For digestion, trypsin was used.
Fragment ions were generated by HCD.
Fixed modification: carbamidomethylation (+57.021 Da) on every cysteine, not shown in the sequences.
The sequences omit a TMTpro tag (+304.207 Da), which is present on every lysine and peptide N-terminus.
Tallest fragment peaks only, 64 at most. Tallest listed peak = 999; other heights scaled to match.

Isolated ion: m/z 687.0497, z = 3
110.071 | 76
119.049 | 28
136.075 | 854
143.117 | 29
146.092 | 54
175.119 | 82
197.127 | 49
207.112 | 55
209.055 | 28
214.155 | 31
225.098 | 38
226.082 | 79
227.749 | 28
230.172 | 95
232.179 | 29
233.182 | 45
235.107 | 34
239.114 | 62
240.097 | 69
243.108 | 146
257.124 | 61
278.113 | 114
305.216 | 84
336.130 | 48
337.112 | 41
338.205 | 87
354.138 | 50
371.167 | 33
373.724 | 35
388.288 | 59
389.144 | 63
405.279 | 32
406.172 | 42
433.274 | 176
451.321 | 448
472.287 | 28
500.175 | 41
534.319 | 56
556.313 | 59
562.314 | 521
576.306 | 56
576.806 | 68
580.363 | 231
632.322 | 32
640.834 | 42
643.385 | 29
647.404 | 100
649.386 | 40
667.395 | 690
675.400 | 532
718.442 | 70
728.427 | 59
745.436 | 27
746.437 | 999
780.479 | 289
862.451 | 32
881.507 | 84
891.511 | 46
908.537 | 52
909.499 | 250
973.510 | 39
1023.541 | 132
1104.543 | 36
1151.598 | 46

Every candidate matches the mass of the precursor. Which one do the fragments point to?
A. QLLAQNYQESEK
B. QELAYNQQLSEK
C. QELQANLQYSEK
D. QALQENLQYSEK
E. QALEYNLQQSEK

Option B. b and y ions with a match: 4 for A, 12 for B, 6 for C, 4 for D and 7 for E.

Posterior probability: 99%
Assigned peaks: 451.321 y1, 580.363 y2, 667.395 y3, 780.479 y4, 908.537 y5, 433.274 b1, 562.314 b2, 675.400 b3, 746.437 b4, 909.499 b5, 1023.541 b6, 1151.598 b7, 649.386 y3-H2O, 891.511 y5-NH3, 728.427 b4-H2O, 405.279 a1, 534.319 a2, 647.404 a3, 718.442 a4, 881.507 a5, 207.112 int AY-CO, 235.107 int AY, 243.108 int NQ, 257.124 int QQ, 278.113 int YN, 371.167 int NQQ, 406.172 int YNQ, 136.075 Imm-Y, 305.216 intact tag